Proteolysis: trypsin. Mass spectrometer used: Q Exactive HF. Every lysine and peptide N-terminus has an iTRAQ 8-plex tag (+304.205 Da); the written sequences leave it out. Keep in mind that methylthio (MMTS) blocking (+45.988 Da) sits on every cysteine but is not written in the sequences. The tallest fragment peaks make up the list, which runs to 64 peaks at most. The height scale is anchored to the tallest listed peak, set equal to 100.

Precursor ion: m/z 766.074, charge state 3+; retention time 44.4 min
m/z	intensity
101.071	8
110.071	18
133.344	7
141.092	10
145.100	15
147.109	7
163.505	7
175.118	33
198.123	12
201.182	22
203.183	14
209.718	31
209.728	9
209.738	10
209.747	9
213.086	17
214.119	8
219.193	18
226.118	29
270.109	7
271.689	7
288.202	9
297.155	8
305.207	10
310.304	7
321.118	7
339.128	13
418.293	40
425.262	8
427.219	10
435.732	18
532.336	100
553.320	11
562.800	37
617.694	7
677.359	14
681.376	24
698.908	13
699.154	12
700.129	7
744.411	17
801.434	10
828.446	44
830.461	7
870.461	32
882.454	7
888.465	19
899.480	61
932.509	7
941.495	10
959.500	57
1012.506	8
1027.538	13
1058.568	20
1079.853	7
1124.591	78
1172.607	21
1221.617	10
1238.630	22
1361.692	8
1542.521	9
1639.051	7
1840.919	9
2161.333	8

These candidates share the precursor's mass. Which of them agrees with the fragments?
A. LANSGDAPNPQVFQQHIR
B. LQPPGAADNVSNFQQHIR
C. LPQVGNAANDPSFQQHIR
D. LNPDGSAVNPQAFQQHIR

Option D.

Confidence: 0.99
Marked peaks:
101.071: immonium Q
110.071: immonium H
175.118: y1
198.123: int PQ-28
213.086: int PD
214.119: int VN
226.118: int PQ
270.109: int PDG
288.202: y2
297.155: int PQA
418.293: b1
425.262: y3
532.336: b2
553.320: y4
562.800: y9^2
681.376: y5
744.411: b4
801.434: b5
828.446: y6
870.461: b6-18
882.454: y7-17
888.465: b6
899.480: y7
941.495: b7-18
959.500: b7
1027.538: y8
1058.568: b8
1124.591: y9
1172.607: b9
1221.617: y10-17
1238.630: y10